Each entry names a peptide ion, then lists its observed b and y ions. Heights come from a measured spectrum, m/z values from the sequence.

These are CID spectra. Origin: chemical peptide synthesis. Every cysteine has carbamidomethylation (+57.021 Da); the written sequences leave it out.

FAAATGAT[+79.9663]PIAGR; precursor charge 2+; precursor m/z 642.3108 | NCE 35
219.11[220] "b2"
232.14[100] "y2"
290.15[270] "b3"
303.18[250] "y3"
347.67[10] "y6^2"
361.19[260] "b4"
383.19[40] "y7^2"
411.70[40] "y8^2"
416.26[90] "y4"
462.23[320] "b5"
497.74[210] "y10^2"
513.31[740] "y5"
519.26[150] "b6"
533.26[380] "y11^2"
568.78[130] "y12^2"
590.29[160] "b7"
694.33[340] "y6"
765.37[190] "y7"
771.31[60] "b8"
822.39[1000] "y8"
868.36[50] "b9"
923.43[790] "y9"
981.44[100] "b10"
994.47[220] "y10"
1052.48[100] "b11"
1065.51[70] "y11"
1109.50[30] "b12"
1136.55[40] "y12"

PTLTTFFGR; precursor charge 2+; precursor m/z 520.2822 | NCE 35
175.12[20] "y1"
199.11[200] "b2"
232.14[50] "y2"
263.64[20] "y4^2"
312.19[90] "b3"
314.17[20] "y5^2"
379.21[180] "y3"
413.24[150] "b4"
471.76[20] "y8^2"
514.29[20] "b5"
526.28[200] "y4"
627.32[540] "y5"
661.36[50] "b6"
728.37[870] "y6"
808.42[20] "b7"
841.46[1000] "y7"
865.45[10] "b8"
942.50[280] "y8"

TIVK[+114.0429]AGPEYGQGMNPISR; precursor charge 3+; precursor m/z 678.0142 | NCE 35
215.14[80] "b2"
236.65[20] "y4^2"
262.15[50] "y2"
293.67[10] "y5^2"
314.21[110] "b3"
342.71[40] "b6^2"
359.19[30] "y6^2"
375.24[20] "y3"
387.70[30] "y7^2"
391.23[10] "b7^2"
451.73[40] "y8^2"
455.75[30] "b8^2"
472.29[280] "y4"
480.24[60] "y9^2"
537.28[70] "b9^2"
556.35[140] "b4"
561.77[110] "y10^2"
565.80[50] "b10^2"
586.33[230] "y5"
626.29[60] "y11^2"
627.38[280] "b5"
629.82[110] "b11^2"
658.34[290] "b12^2"
684.40[60] "b6"
703.33[430] "y13^2"
717.37[110] "y6"
723.86[90] "b13^2"
738.85[310] "y14^2"
774.39[300] "y7"
780.88[140] "b14^2"
781.46[60] "b7"
829.40[50] "b15^2"
859.92[410] "y15^2"
885.95[100] "b16^2"
902.45[120] "y8"
909.45[1000] "y16^2"
910.50[810] "b8"
929.46[10] "b17^2"
959.47[110] "y9"
965.99[40] "y17^2"
1073.56[40] "b9"
1122.54[30] "y10"
1130.58[30] "b10"

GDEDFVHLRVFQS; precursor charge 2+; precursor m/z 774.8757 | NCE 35
234.11[20] "y2"
302.10[10] "b3"
375.22[30] "y6^2"
381.18[30] "y3"
400.66[60] "b7^2"
417.13[50] "b4"
443.75[80] "y7^2"
457.21[20] "b8^2"
480.25[70] "y4"
493.28[20] "y8^2"
535.26[110] "b9^2"
564.19[100] "b5"
566.82[160] "y9^2"
584.79[180] "b10^2"
624.33[130] "y10^2"
636.35[580] "y5"
658.33[280] "b11^2"
663.26[130] "b6"
688.85[710] "y11^2"
722.35[1000] "b12^2"
746.36[540] "y12^2"
749.43[530] "y6"
800.32[230] "b7"
886.49[860] "y7"
913.41[460] "b8"
985.56[300] "y8"
1069.51[200] "b9"
1132.63[70] "y9"
1168.57[230] "b10"
1247.65[30] "y10"
1315.64[210] "b11"

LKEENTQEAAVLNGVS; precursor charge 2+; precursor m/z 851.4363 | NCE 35
262.14[10] "y3"
371.23[40] "b3"
376.18[70] "y4"
486.74[20] "b8^2"
489.27[290] "y5"
500.27[40] "b4"
557.77[20] "b10^2"
588.34[230] "y6"
607.31[90] "b11^2"
614.31[70] "b5"
659.37[140] "y7"
663.85[80] "b12^2"
715.36[140] "b6"
720.87[190] "b13^2"
730.41[170] "y8"
749.38[550] "b14^2"
794.89[70] "y15^2"
798.92[1000] "b15^2"
843.42[80] "b7"
859.45[30] "y9"
972.46[270] "b8"
987.51[60] "y10"
1043.50[320] "b9"
1088.56[30] "y11"
1114.54[600] "b10"
1202.60[40] "y12"
1213.61[900] "b11"
1326.69[350] "b12"
1331.64[10] "y13"
1440.73[40] "b13"
1460.69[40] "y14"
1497.75[20] "b14"

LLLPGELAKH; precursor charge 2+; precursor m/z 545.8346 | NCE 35
156.08[30] "y1"
227.18[350] "b2"
284.17[20] "y2"
340.26[110] "b3"
376.21[220] "y7^2"
432.75[540] "y8^2"
468.29[40] "y4"
489.29[40] "y9^2"
597.34[40] "y5"
623.38[20] "b6"
654.36[40] "y6"
736.46[10] "b7"
751.41[1000] "y7"
807.50[30] "b8"
864.49[130] "y8"
935.59[60] "b9"

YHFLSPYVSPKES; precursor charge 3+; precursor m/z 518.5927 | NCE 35
230.62[30] "y4^2"
274.14[120] "y5^2"
281.14[10] "b4^2"
301.13[20] "b2"
323.67[140] "y6^2"
324.66[10] "b5^2"
363.19[20] "y3"
373.19[110] "b6^2"
448.20[20] "b3"
453.73[210] "y8^2"
454.72[450] "b7^2"
460.24[360] "y4"
497.25[50] "y9^2"
504.25[840] "b8^2"
547.27[1000] "y5"
561.28[20] "b4"
627.32[10] "y11^2"
646.34[340] "y6"
648.31[110] "b5"
660.34[20] "b11^2"
724.86[380] "b12^2"
745.37[50] "b6"
809.40[50] "y7"
908.43[210] "b7"
1007.50[50] "b8"

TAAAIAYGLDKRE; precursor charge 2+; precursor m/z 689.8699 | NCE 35
244.13[120] "b3"
304.16[100] "y2"
315.17[200] "b4"
428.25[130] "b5"
432.26[1000] "y3"
440.73[40] "y7^2"
476.25[90] "y8^2"
499.29[100] "b6"
532.79[200] "y9^2"
538.29[20] "b11^2"
547.28[140] "y4"
568.31[290] "y10^2"
603.83[560] "y11^2"
616.34[560] "b12^2"
639.35[90] "y12^2"
660.37[170] "y5"
662.35[170] "b7"
717.39[600] "y6"
719.37[100] "b8"
832.46[100] "b9"
880.45[690] "y7"
947.48[280] "b10"
951.49[980] "y8"
1064.57[260] "y9"
1075.58[20] "b11"
1135.61[100] "y10"
1206.65[40] "y11"

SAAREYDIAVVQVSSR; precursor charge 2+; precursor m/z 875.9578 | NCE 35
349.18[10] "y3"
386.21[30] "b4"
448.25[20] "y4"
489.24[10] "b9^2"
515.26[20] "b5"
538.77[20] "b10^2"
576.31[50] "y5"
618.83[10] "y11^2"
675.38[80] "y6"
678.32[20] "b6"
701.87[10] "b13^2"
761.40[20] "y13^2"
774.45[70] "y7"
793.35[910] "b7"
796.92[20] "y14^2"
832.44[30] "y15^2"
845.48[170] "y8"
906.43[40] "b8"
958.57[1000] "y9"
977.47[70] "b9"
1073.59[90] "y10"
1076.54[120] "b10"
1175.61[100] "b11"
1236.66[110] "y11"
1303.66[60] "b12"
1365.70[100] "y12"
1402.73[30] "b13"
1489.76[10] "b14"
1576.80[30] "b15"

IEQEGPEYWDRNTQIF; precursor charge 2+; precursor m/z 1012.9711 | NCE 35
407.23[20] "y3"
500.24[30] "b4"
622.32[10] "y5"
759.34[30] "b12^2"
763.36[40] "y12^2"
778.42[90] "y6"
783.35[60] "b7"
809.86[130] "b13^2"
873.89[600] "b14^2"
891.91[100] "y14^2"
893.45[130] "y7"
930.43[1000] "b15^2"
946.42[60] "b8"
956.43[60] "y15^2"
1079.53[130] "y8"
1132.49[40] "b9"
1242.59[70] "y9"
1247.52[90] "b10"
1403.62[40] "b11"
1468.69[60] "y11"
1517.67[40] "b12"
1525.71[90] "y12"
1618.71[60] "b13"
1654.75[30] "y13"
1746.77[10] "b14"

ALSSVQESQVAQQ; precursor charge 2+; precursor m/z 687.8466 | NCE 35
272.16[30] "b3"
275.14[170] "y2"
346.17[360] "y3"
359.19[20] "b4"
445.24[300] "y4"
458.26[170] "b5"
573.30[250] "y5"
586.32[300] "b6"
660.33[730] "y6"
715.36[450] "b7"
789.37[400] "y7"
802.39[140] "b8"
917.43[650] "y8"
930.45[370] "b9"
1016.50[60] "y9"
1029.52[1000] "b10"
1100.56[520] "b11"
1103.53[100] "y10"
1190.56[10] "y11"
1228.62[730] "b12"

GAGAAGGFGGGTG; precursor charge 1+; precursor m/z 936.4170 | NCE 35
348.15[48] "y5"
442.20[48] "b7"
495.22[214] "y6"
552.24[310] "y7"
589.27[286] "b8"
609.26[762] "y8"
646.29[95] "b9"
680.30[619] "y9"
703.32[238] "b10"
751.34[190] "y10"
760.34[357] "b11"
808.36[857] "y11"
861.38[1000] "b12"
879.40[71] "y12"

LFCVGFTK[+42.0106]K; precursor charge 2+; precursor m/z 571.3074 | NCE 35
261.16[220] "b2"
317.22[50] "y2"
418.27[170] "y3"
421.19[440] "b3"
441.23[520] "y7^2"
514.77[170] "y8^2"
520.26[240] "b4"
565.33[150] "y4"
622.36[910] "y5"
721.42[490] "y6"
724.35[100] "b6"
825.40[20] "b7"
881.45[1000] "y7"
995.50[80] "b8"
1028.52[40] "y8"